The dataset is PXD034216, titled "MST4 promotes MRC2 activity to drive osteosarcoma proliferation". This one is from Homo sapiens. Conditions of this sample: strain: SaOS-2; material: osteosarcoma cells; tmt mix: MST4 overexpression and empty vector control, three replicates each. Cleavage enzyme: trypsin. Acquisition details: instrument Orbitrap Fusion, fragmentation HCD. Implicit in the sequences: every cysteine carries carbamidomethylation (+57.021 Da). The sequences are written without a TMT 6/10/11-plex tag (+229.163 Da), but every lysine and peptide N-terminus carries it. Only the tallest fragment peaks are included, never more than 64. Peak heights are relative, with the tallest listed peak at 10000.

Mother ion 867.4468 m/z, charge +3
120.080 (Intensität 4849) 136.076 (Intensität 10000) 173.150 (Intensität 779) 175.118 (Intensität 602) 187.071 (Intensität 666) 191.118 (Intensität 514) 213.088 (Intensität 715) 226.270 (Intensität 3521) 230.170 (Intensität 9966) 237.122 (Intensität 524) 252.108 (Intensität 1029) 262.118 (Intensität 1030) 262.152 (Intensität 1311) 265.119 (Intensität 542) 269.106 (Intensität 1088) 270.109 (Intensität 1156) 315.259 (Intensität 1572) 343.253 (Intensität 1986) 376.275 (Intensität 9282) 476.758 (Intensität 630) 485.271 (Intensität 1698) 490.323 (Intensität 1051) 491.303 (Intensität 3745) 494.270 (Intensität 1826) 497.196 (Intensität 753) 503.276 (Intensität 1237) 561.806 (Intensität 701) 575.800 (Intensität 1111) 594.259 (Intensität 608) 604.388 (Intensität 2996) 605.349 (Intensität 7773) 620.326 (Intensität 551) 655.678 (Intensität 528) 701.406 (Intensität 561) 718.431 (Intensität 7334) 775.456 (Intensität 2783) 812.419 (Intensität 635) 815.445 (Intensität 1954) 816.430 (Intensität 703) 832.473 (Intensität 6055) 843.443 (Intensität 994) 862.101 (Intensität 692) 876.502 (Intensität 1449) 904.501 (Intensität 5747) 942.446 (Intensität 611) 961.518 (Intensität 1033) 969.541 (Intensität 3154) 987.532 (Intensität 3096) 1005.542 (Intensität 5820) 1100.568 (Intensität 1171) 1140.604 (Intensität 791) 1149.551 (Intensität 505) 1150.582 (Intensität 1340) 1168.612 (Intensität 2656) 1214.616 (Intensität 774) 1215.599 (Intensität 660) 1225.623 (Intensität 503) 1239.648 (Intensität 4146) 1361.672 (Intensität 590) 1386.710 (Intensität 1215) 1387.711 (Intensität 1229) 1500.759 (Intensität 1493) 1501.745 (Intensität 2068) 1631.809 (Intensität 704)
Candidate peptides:
#1 LFDLGETYAFNMHNNLDK: 0.99
Elemental formula: C112[13C]8H180N26[15N]2O34S
Mass error: +1.5 ppm
Explained intensity: 81%
Backbone bonds with an ion: 16 of 17
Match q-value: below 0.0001
Protein: Sodium bicarbonate cotransporter 3 (SLC4A7, Q9Y6M7)
Protein's organism: Homo sapiens
Precursor neutral mass: 2599.319 Da
Fragment ions:
120.080 (Intensität 4849) [F immonium] 136.076 (Intensität 10000) [Y immonium] 173.150 (Intensität 779) [unassigned] 175.118 (Intensität 602) [unassigned] 187.071 (Intensität 666) [GE internal] 191.118 (Intensität 514) [unassigned] 213.088 (Intensität 715) [unassigned] 226.270 (Intensität 3521) [unassigned] 230.170 (Intensität 9966) [tag ion] 237.122 (Intensität 524) [TY-28 internal] 252.108 (Intensität 1029) [HN internal] 262.118 (Intensität 1030) [FN internal] 262.152 (Intensität 1311) [unassigned] 265.119 (Intensität 542) [TY internal] 269.106 (Intensität 1088) [MH internal] 270.109 (Intensität 1156) [unassigned] 315.259 (Intensität 1572) [a1] 343.253 (Intensität 1986) [b1] 376.275 (Intensität 9282) [y1] 476.758 (Intensität 630) [y6-17^2] 485.271 (Intensität 1698) [y6^2] 490.323 (Intensität 1051) [b2] 491.303 (Intensität 3745) [y2] 494.270 (Intensität 1826) [unassigned] 497.196 (Intensität 753) [NMHN internal] 503.276 (Intensität 1237) [unassigned] 561.806 (Intensität 701) [unassigned] 575.800 (Intensität 1111) [unassigned] 594.259 (Intensität 608) [unassigned] 604.388 (Intensität 2996) [y3] 605.349 (Intensität 7773) [b3] 620.326 (Intensität 551) [unassigned] 655.678 (Intensität 528) [unassigned] 701.406 (Intensität 561) [y4-17] 718.431 (Intensität 7334) [b4] 775.456 (Intensität 2783) [b5] 812.419 (Intensität 635) [unassigned] 815.445 (Intensität 1954) [y5-17] 816.430 (Intensität 703) [unassigned] 832.473 (Intensität 6055) [y5] 843.443 (Intensität 994) [unassigned] 862.101 (Intensität 692) [unassigned] 876.502 (Intensität 1449) [a6] 904.501 (Intensität 5747) [b6] 942.446 (Intensität 611) [unassigned] 961.518 (Intensität 1033) [unassigned] 969.541 (Intensität 3154) [y6] 987.532 (Intensität 3096) [b7-18] 1005.542 (Intensität 5820) [b7] 1100.568 (Intensität 1171) [y7] 1140.604 (Intensität 791) [unassigned] 1149.551 (Intensität 505) [unassigned] 1150.582 (Intensität 1340) [unassigned] 1168.612 (Intensität 2656) [b8] 1214.616 (Intensität 774) [y8] 1215.599 (Intensität 660) [unassigned] 1225.623 (Intensität 503) [unassigned] 1239.648 (Intensität 4146) [b9] 1361.672 (Intensität 590) [y9] 1386.710 (Intensität 1215) [b10] 1387.711 (Intensität 1229) [b10 M+1] 1500.759 (Intensität 1493) [b11] 1501.745 (Intensität 2068) [unassigned] 1631.809 (Intensität 704) [b12]